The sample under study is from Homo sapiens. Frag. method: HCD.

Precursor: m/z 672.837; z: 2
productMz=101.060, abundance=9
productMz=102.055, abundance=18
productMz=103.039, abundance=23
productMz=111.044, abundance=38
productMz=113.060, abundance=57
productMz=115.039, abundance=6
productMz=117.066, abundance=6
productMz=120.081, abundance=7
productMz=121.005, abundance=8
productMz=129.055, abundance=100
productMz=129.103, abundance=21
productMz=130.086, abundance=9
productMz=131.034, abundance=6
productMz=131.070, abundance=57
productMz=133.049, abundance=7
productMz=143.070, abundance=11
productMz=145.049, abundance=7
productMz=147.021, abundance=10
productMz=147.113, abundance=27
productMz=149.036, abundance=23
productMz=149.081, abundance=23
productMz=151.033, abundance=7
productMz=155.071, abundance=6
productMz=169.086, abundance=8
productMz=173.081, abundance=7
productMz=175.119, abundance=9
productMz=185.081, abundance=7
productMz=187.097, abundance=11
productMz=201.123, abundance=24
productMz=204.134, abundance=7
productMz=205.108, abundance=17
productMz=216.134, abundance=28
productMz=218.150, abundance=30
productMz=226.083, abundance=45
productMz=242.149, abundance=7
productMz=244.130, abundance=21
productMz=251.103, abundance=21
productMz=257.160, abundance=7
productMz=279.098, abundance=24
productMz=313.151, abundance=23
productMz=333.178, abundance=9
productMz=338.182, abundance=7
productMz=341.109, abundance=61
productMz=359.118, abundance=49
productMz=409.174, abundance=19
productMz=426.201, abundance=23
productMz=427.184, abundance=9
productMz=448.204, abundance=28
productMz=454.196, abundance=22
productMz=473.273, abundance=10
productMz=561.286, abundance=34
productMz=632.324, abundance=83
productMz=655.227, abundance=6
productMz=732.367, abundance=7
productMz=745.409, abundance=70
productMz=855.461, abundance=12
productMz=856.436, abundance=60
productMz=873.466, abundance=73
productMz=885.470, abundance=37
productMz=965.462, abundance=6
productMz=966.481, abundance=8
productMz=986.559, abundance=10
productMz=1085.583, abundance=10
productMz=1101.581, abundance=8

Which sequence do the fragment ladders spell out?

Precursor m/z = 672.837, charge = 2+, neutral mass = 1343.659 Da.

Reading the y ions from the C-terminus, with water plus a proton (19.018) as the start:
y1 147.113: +128.095 = K
y2 218.150: +71.037 = A
y3 333.178: +115.028 = D
y4 448.204: +115.026 = D
y5 561.286: +113.082 = L/I
y6 632.324: +71.038 = A
y7 745.409: +113.085 = L/I
y8 873.466: +128.057 = Q
y9 986.559: +113.093 = L/I
y10 1101.581: +115.022 = D
Gap from the last y ion to MH+: 243.09 = a gap (could be D + Q, or E + N, or G + W, in either order)

Together the steps give [243.09]DLQLALDDAK, with each open stretch written as its mass. Any L could be I.

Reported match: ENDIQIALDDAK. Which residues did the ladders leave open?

243.09 = EN (calculated 243.086)
Its calculated mass is 1343.657 Da, and the precursor gives 1343.659.

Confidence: 0.99
Peak annotations: 102.06 is a1, 129.10 is y1-H2O, 130.09 is y1-NH3, 147.11 is y1, 201.12 is y2-NH3, 218.15 is y2, 226.08 is b2-H2O, 242.15 is IQ internal, 333.18 is y3, 341.11 is b3-H2O, 359.12 is b3, 448.20 is y4, 454.20 is b4-H2O, 561.29 is y5, 632.32 is y6, 745.41 is y7, 855.46 is y8-H2O, 856.44 is y8-NH3, 873.47 is y8, 986.56 is y9, 1101.58 is y10